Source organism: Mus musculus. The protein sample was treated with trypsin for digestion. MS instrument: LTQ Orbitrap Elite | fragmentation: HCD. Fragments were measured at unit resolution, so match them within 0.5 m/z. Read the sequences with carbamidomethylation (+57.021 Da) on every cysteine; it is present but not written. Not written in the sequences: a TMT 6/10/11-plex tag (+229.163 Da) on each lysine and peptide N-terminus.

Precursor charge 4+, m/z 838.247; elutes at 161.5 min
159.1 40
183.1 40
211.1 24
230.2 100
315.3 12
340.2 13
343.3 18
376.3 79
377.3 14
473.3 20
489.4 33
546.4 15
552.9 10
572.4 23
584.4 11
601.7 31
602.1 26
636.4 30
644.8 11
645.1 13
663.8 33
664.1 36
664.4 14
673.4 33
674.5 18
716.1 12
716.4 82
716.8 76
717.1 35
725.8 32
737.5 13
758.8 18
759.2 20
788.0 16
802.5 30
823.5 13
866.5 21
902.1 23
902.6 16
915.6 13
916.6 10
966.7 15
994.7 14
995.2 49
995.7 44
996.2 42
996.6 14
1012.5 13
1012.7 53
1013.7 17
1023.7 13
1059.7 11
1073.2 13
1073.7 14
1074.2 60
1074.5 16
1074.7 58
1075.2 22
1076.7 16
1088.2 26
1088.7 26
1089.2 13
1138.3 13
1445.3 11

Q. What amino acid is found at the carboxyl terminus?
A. That is lysine (K).

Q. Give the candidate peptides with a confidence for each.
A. FLKEQIKLDEGWVPLETM(+15.99)IK
Confidence: 0.99

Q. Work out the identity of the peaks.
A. 376.3 = y1, 489.4 = y2, 636.4 = y3, 737.5 = y4, 866.5 = y5, 1076.7 = y7, 552.9 = b5²⁺, 788.0 = b7²⁺, 902.1 = b9²⁺, 966.7 = b10²⁺, 645.1 = b10³⁺, 995.2 = b11²⁺, 664.1 = b11³⁺, 1088.2 = b12²⁺, 725.8 = b12³⁺, 759.2 = b13³⁺, 159.1 = imm(W)

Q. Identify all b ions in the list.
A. b5, b7, b9, b10, b11, b12 and b13.

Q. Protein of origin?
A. Lupus La protein homolog (Ssb, P32067), residues 35 to 54.

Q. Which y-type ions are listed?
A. y1, y2, y3, y4, y5 and y7.

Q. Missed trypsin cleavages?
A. Yes, 2: after K3 and K7.